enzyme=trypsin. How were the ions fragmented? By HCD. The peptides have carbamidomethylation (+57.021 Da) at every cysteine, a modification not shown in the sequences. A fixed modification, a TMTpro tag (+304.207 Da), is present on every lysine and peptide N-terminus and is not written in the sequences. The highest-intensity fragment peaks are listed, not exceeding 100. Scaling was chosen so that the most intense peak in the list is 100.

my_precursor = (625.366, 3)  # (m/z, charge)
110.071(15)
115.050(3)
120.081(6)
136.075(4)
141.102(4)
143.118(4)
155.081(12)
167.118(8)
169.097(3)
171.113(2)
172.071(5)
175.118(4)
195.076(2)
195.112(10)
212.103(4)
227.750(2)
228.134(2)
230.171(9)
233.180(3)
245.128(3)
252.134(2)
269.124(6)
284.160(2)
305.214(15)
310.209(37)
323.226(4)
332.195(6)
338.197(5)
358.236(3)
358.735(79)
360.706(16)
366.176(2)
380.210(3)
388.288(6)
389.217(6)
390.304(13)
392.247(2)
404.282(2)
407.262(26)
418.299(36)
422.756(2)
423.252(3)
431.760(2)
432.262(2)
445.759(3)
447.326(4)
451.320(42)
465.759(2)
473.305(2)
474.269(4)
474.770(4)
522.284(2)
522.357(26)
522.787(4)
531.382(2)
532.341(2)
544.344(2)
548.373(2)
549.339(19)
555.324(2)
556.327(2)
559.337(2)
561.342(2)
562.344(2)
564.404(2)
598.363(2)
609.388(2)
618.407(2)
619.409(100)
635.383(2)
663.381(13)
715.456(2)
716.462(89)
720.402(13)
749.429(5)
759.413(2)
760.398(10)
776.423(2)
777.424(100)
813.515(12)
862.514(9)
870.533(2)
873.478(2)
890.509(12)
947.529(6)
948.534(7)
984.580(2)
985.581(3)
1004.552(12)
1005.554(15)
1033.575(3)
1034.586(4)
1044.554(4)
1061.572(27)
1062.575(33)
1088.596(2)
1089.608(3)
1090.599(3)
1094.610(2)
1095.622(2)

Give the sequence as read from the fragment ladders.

In neutral form, the 3+ precursor at m/z 625.366 has a mass of 1873.076 Da.

Start at 19.018 (water plus a proton) and follow the y series from the C-terminus:
y1 451.320: +432.302 = K(+304.21)
y2 522.357: +71.037 = A
y3 619.409: +97.052 = P
y4 716.462: +97.053 = P
y5 813.515: +97.053 = P
y6 870.533: +57.018 = G
y? 984.580: +114.047 = maybe N, or G + G
Between the last y ion and the whole peptide (MH+): 889.50 = a stretch of undetermined residues

b series read N-terminus first; origin at a proton (1.007):
b1 418.299: +417.292 = L/I with the terminal +304.21
b2 549.339: +131.040 = M
b3 663.381: +114.042 = N
b4 720.402: +57.021 = G
b5 777.424: +57.022 = G
b6 890.509: +113.085 = L/I
b7 947.529: +57.020 = G
b8 1004.552: +57.023 = G
b9 1061.572: +57.020 = G

The peptide assignment is IMNGGIGGGPPPAK, for which the calculated mass is 1873.074 Da. The ladders do not distinguish L from I.

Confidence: 99%
Explained peaks:
int(GG)	115.05
int(PA-CO)	141.10
int(GI-CO)	143.12
int(GP)	155.08
int(PP-CO)	167.12
int(PA)	169.10
int(GI)	171.11
int(NG)	172.07
int(PP)	195.11
int(GGP)	212.10
int(GGI)	228.13
int(GPP)	252.13
int(GGGP)	269.12
tag ion	305.21
y3++	310.21
y4++	358.74
a1+	390.30
y5++	407.26
b1+	418.30
y1+	451.32
y2+	522.36
b2+	549.34
y3+	619.41
a3+	635.38
b3+	663.38
y4+	716.46
b4+	720.40
a5+	749.43
b5-H2O+	759.41
b5-NH3+	760.40
b5+	777.42
y5+	813.52
a6+	862.51
y6+	870.53
b6-NH3+	873.48
b6+	890.51
b7+	947.53
y8+	984.58
b8+	1004.55
b8+ isotope	1005.55
a9+	1033.58
a9+ isotope	1034.59
b9-NH3+	1044.55
b9+	1061.57
b9+ isotope	1062.58